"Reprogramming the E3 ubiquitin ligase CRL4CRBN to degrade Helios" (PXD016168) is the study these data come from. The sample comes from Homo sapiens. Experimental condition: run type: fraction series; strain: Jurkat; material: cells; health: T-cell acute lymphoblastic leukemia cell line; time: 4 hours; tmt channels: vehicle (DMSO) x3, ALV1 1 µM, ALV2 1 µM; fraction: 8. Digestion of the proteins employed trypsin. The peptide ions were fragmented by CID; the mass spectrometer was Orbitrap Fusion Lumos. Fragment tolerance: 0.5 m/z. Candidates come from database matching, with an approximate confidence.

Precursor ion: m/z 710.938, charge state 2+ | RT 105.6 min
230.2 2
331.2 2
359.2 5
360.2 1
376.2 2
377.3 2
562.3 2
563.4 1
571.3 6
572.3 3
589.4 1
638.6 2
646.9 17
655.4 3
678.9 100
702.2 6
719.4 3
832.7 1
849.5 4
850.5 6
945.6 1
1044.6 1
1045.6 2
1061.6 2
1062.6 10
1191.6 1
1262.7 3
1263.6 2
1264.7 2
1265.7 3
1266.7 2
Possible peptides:
#1 [TMT6plex]-M[Oxidation]VLLPVM[Oxidation]K[TMT6plex] (prob. 90%)
Calculated mass: 1419.8599 Da; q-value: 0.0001; Protein's organism: Homo sapiens; Precursor neutral mass: 1419.861 Da; Order not shown by the fragments: M1-L3, P5-M7
Fragment annotation: y1-NH3 359.2 | y1-NH3 13C 360.2 | y1 376.2 | b3-H2O 571.3 | b3 589.4 | y4 719.4 | b7 1045.6